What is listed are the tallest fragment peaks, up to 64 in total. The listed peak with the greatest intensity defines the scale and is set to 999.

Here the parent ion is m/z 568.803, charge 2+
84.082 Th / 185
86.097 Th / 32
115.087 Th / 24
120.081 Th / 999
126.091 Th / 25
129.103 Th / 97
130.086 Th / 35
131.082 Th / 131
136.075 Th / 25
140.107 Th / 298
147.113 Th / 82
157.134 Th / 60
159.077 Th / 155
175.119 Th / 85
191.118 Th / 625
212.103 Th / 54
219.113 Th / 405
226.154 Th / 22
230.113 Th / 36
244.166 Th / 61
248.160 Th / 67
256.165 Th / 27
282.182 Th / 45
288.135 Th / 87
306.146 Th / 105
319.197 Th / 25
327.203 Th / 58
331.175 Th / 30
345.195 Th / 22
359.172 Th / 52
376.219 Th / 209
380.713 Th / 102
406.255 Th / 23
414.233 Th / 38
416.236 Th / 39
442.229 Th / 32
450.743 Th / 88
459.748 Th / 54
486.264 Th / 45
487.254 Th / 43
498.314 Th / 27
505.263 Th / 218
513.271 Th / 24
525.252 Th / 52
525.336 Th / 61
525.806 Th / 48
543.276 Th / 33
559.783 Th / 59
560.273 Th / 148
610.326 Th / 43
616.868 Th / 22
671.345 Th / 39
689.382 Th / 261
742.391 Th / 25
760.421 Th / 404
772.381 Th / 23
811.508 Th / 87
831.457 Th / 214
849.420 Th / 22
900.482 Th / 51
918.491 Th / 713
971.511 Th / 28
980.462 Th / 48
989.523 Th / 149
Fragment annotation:
- y1, 147.113
- y2, 248.160
- y3, 319.197
- y4, 376.219
- y5, 505.263
- y6, 689.382
- y6^2+, 345.195
- y7, 760.421
- y7^2+, 380.713
- y8, 831.457
- y8^2+, 416.236
- y9, 918.491
- y9^2+, 459.748
- y10, 989.523
- b2, 219.113
- b3, 306.146
- y1-18, 129.103
- y1-17, 130.086
- y5-18, 487.254
- y9-18, 900.482
- y9-18^2+, 450.743
- y10-18, 971.511
- y10-18^2+, 486.264
- b3-18, 288.135
- b4-18, 359.172
- a2, 191.118
- internal-AS-28, 131.082
- internal-AS, 159.077
- internal-ASA-18, 212.103
- internal-ASA, 230.113
- internal-AK[Propionyl], 256.165
- internal-AAK[Propionyl], 327.203
- internal-SAAK[Propionyl], 414.233
- internal-AK[Propionyl]EG, 442.229
- immonium K-17, 84.082
- immonium F, 120.081
Rank 1: FASAAK[Propionyl]EGATK (confidence 90%)
Matched intensity: 80%
Bond coverage: 10 of 10
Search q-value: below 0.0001
Protein: ADP-ribosylation factor GTPase-activating protein 1 (ARFGAP1, Q8N6T3)
Residues: 221-231
Species: Homo sapiens
Precursor neutral mass: 1135.591 Da
Residues the ladder does not order: none

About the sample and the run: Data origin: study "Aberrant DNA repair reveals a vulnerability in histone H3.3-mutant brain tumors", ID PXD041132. The sample material stems from Homo sapiens. The sample: strain: U2OS; material: cells (histone gel bands from total extract). Protease: trypsin. Spectra were recorded on Q Exactive HF using HCD fragmentation.